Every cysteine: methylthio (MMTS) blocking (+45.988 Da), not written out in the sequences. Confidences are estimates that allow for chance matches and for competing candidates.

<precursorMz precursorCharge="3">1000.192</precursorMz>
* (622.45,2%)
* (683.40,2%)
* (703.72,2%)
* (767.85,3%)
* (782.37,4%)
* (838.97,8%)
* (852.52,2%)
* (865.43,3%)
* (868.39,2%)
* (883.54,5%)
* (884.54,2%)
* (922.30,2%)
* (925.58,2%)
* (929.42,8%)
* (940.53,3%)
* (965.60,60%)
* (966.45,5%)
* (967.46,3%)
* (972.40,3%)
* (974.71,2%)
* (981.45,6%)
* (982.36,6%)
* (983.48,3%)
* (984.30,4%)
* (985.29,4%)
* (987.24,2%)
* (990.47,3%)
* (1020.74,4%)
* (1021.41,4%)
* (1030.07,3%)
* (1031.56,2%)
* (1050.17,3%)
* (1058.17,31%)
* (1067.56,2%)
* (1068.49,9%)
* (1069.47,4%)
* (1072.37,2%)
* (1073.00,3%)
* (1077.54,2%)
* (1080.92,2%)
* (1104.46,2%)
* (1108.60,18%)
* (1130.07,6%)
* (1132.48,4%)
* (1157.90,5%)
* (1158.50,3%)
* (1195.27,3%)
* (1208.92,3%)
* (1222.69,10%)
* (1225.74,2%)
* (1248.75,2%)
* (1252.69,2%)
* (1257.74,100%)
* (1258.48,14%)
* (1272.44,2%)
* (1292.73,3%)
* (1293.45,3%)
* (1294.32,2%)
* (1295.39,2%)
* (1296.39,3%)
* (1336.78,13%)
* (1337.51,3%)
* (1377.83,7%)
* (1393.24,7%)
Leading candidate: VILEVEVTGQPEPTVTWYKDNLEIPK at M+1
Conf.: 90%
Modifications: none
Theoretical neutral mass: 2996.5747 Da
Intensity explained: 39%
Backbone bonds with an ion: 9 of 25
Protein: Ig-like domain-containing protein (BEMITA_LOCUS3583, A0A9P0EYA0)
Location: 663-688
Order not shown by the fragments: V1-I2, E4-V5, P11-E12, P13-K26
Matched peaks: b6 (683.40), b7 (782.37), y14 2+ (852.52), b8-H2O (865.43), b8 (883.54), b8 iso1 (884.54), b9 (940.53), y16 2+ (965.60), y18 2+ (1058.17), b10 (1068.49), b10 iso1 (1069.47), y19 2+ (1108.60), y21 2+ (1222.69), y23 2+ (1336.78), y24 2+ (1393.24)

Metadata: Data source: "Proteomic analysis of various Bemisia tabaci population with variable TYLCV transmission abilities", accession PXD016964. Source species: Bemisia tabaci. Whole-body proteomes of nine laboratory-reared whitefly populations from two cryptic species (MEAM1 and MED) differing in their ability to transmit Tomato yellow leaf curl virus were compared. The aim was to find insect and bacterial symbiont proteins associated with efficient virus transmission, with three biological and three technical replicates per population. Conditions of this sample: material: whole adult insects; medium: cotton seedlings. Enzymatic digestion was performed using trypsin. The instrument was LTQ Orbitrap Velos. Low-resolution MS/MS; allow 0.5 m/z on fragment masses.